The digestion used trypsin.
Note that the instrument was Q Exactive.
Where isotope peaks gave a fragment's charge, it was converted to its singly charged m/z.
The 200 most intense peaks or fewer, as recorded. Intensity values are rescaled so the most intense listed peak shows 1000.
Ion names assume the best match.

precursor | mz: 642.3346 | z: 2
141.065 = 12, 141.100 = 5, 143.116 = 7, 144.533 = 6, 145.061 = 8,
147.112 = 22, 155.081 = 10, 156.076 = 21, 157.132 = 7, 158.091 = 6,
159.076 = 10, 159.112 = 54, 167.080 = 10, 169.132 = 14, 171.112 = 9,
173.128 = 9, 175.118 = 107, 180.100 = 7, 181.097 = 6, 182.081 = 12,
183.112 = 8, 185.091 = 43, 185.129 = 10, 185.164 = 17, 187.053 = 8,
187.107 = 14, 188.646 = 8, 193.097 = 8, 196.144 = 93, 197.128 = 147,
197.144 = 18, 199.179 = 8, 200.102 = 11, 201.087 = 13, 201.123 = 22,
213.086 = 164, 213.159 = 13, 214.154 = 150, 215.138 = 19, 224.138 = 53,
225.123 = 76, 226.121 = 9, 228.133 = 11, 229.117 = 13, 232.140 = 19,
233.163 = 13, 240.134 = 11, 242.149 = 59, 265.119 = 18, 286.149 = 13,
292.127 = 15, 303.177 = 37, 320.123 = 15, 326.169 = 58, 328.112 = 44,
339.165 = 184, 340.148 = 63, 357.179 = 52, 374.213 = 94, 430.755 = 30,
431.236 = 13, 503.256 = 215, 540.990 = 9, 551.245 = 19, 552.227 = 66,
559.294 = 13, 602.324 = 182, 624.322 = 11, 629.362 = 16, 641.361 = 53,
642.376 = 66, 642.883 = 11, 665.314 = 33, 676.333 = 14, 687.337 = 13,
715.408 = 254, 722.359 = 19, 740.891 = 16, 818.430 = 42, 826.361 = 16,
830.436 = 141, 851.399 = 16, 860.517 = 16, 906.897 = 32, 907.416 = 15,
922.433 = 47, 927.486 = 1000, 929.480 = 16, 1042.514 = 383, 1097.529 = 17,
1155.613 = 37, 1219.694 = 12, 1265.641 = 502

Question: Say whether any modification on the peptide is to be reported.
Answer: Negative.

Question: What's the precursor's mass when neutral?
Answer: M = (m/z − 1.00728) × 2 = 1282.655 Da.

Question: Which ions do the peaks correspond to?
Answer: 175.12 (y1 +R); 303.18 (y2 +Q); 374.21 (y3 +A); 503.26 (y4 +E); 602.32 (y5 +V); 715.41 (y6 +L); 830.44 (y7 +D); 927.49 (y8 +P); 1042.51 (y9 +D); 242.15 (b2 +QL); 357.18 (b3 +D); 158.09 (y1-NH3); 286.15 (y2-NH3); 224.14 (b2-H2O); 225.12 (b2-NH3); 339.17 (b3-H2O); 340.15 (b3-NH3); 551.25 (b5-H2O); 552.23 (b5-NH3); 665.31 (b6-NH3); 214.15 (a2); 185.09 (int DP-CO); 185.16 (int LV-CO); 200.10 (int AQ); 201.09 (int EA); 201.12 (int LD-CO); 213.09 (int DP); 213.16 (int LV); 229.12 (int LD); 326.17 (int LDP); 328.11 (int DPD)

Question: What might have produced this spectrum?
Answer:
1. QLDPDLVEAQR | secure